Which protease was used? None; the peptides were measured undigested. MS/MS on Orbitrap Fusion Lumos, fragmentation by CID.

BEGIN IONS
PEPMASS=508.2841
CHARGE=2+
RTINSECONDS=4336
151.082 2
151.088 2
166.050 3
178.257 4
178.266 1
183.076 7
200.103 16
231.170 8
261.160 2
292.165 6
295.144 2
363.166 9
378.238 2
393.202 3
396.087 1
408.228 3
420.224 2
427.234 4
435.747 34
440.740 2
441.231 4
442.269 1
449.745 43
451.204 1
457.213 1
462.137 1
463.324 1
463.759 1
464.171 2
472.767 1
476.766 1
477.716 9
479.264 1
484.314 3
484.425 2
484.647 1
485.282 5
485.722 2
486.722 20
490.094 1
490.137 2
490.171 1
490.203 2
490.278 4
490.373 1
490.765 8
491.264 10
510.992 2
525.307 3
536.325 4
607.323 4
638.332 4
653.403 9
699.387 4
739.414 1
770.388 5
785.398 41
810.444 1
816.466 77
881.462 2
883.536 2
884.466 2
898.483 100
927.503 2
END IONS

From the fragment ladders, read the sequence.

Taking the precursor at m/z 508.2841 with its charge of 2+, we get a neutral mass of 1014.554 Da.

Stepping through the y ions from the C-terminus, beginning from water plus a proton (19.018):
y2 231.170: +212.152 = perhaps L/I + V (order unknown)
y3 378.238: +147.068 = F
y4 525.307: +147.069 = F
y5 653.403: +128.096 = K
y6 816.466: +163.063 = Y
The gap from the last y ion to the whole peptide (MH+) is 199.09, which corresponds to perhaps A + Q (order unknown)

b ladder, read from the N-terminal end, beginning with a proton (1.007):
b2 200.103: +199.096 = perhaps A + Q (order unknown)
b3 363.166: +163.063 = Y
b4 491.264: +128.098 = K
b5 638.332: +147.068 = F
b6 785.398: +147.066 = F
b7 898.483: +113.085 = L/I
MH+ - H2O - last b ion: 99.07 = V

Result: [199.096 Da]YKFFLV, incomplete where a mass is shown. Mass does not tell L from I, so L stands for either.

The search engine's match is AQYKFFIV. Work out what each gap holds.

- AQ: calculated 199.096, observed 199.096
Whole peptide: calculated 1014.554 Da, measured 1014.554.

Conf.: 99%
Annotation: 183.076 -> b2-NH3, 200.103 -> b2, 231.170 -> y2, 261.160 -> int FI, 292.165 -> int YK, 295.144 -> int FF, 363.166 -> b3, 378.238 -> y3, 393.202 -> b6++, 408.228 -> int FFI, 420.224 -> int QYK, 440.740 -> b7-H2O++, 441.231 -> b7-NH3++, 449.745 -> b7++, 472.767 -> y7++, 491.264 -> b4, 525.307 -> y4, 536.325 -> int KFFI, 638.332 -> b5, 653.403 -> y5, 785.398 -> b6, 816.466 -> y6, 881.462 -> b7-NH3, 898.483 -> b7, 927.503 -> y7-NH3